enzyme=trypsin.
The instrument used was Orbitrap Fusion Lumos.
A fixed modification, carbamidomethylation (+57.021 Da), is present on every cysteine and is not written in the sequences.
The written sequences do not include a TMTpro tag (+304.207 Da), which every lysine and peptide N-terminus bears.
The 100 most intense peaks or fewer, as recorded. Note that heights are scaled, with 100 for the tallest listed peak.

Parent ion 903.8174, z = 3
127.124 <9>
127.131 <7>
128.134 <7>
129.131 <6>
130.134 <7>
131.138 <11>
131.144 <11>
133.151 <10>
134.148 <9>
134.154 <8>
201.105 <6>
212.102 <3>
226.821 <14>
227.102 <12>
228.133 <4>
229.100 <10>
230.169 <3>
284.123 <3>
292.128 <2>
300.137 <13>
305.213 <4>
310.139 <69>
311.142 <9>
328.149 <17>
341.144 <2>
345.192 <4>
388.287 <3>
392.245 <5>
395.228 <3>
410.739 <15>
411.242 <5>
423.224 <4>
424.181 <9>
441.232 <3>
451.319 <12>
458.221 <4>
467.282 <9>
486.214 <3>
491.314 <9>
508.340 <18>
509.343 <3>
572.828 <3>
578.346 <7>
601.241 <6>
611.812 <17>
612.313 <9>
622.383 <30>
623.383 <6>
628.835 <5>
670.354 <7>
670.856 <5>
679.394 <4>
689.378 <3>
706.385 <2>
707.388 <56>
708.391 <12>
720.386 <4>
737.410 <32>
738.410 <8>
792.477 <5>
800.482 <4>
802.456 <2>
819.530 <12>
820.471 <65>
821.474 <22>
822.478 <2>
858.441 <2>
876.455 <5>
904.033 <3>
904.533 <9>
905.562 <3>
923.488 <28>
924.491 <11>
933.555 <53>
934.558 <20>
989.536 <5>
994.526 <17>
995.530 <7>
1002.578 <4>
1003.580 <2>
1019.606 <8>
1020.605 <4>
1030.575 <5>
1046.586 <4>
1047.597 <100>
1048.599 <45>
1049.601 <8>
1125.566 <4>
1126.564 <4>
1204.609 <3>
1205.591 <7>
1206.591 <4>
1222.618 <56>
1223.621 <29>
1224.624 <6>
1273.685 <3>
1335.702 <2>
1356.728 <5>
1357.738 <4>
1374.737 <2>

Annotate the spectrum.
127.124 is tag reporter, 127.131 is tag reporter, 128.134 is tag reporter, 129.131 is tag reporter, 130.134 is tag reporter, 131.138 is tag reporter, 131.144 is tag reporter, 133.151 is tag reporter, 134.148 is tag reporter, 134.154 is tag reporter, 201.105 is internal-PM-CO, 212.102 is internal-NP, 227.102 is internal-PE, 228.133 is internal-LN, 229.100 is internal-PM, 300.137 is internal-PMA, 305.213 is whole tag, 310.139 is internal-PET-H2O, 311.142 is internal-PET-H2O iso1, 328.149 is internal-PET, 341.144 is internal-NPE, 392.245 is b1, 441.232 is internal-PETL, 451.319 is y1, 486.214 is internal-PMAW, 491.314 is b2, 508.340 is y2, 509.343 is y2 iso1, 578.346 is b3, 601.241 is internal-PMAWD, 611.812 is y8++, 612.313 is y8++ iso1, 622.383 is y3, 623.383 is y3 iso1, 679.394 is a4, 689.378 is b4-H2O, 707.388 is b4, 708.391 is b4 iso1, 720.386 is y4-NH3, 737.410 is y4, 738.410 is y4 iso1, 792.477 is a5, 802.456 is b5-H2O, 820.471 is b5, 821.474 is b5 iso1, 822.478 is b5 iso2, 905.562 is a6, 923.488 is y5, 924.491 is y5 iso1, 933.555 is b6, 934.558 is b6 iso1, 994.526 is y6, 995.530 is y6 iso1, 1019.606 is a7, 1020.605 is a7 iso1, 1030.575 is b7-NH3, 1047.597 is b7, 1048.599 is b7 iso1, 1049.601 is b7 iso2, 1125.566 is y7, 1126.564 is y7 iso1, 1204.609 is y8-H2O, 1205.591 is y8-NH3, 1206.591 is y8-NH3 iso1, 1222.618 is y8, 1223.621 is y8 iso1, 1224.624 is y8 iso2, 1273.685 is b9, 1335.702 is y9, 1356.728 is b10-H2O, 1357.738 is b10-H2O iso1, 1374.737 is b10

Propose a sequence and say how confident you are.
SVSELLNPETLPMAWDNGK
Estimated confidence: very high, 99%

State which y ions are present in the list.
y1, y2, y3, y4, y5, y6, y7, y8 and y9.

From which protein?
Uncharacterized protein (Bd2211, Q6ML12), residues 79 to 97.

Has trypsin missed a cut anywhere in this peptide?
None were missed.

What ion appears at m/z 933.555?
m/z 933.555 is identified as b6, representing the first 6 residues (SVSELL), charge 1+.